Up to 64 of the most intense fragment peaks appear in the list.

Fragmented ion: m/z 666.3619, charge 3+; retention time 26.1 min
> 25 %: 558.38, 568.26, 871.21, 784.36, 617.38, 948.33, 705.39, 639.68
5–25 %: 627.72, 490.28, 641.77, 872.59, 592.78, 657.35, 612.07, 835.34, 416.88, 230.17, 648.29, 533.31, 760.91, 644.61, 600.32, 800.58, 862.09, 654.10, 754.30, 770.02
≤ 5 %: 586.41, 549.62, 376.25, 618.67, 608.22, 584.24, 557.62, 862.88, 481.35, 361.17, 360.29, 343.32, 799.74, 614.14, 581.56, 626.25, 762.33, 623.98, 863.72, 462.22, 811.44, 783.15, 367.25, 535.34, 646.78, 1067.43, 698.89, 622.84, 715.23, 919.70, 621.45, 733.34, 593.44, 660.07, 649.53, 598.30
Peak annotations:
* 361.17 = b1
* 376.25 = y1
* 416.88 = y3^2
* 462.22 = a2
* 490.28 = b2 or b6^2
* 558.38 = y6^2
* 592.78 = y7-98^2
* 641.77 = y7^2
* 657.35 = y8-98^2
* 705.39 = y9-98^2
* 715.23 = b4
* 762.33 = b10-98^2
* 770.02 = y10-98^2
* 784.36 = b5-98
* 811.44 = b10^2
* 1067.43 = b8-98
Call: (+229.16)-MEPQS(+79.97)PGEVK(+229.16)K(+229.16)
Est. probability: 99%
Formula: C76[13C]12H149N17[15N]3O27PS
Monoisotopic mass: 1996.0673 Da
Precursor mass error: -1.7 ppm
Explained intensity: 40%
Organism: Homo sapiens
Precursor neutral mass: 1996.064 Da

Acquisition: This one is from Homo sapiens. Sample details: strain: HEK293T; material: cells; extract: phosphopeptide enrichment (Fe-NTA); fraction: 6. The digesting enzyme was trypsin. The spectra come from Orbitrap Fusion Lumos, and fragmentation was by CID. Fragment masses are of low resolution, good to about 0.5 m/z.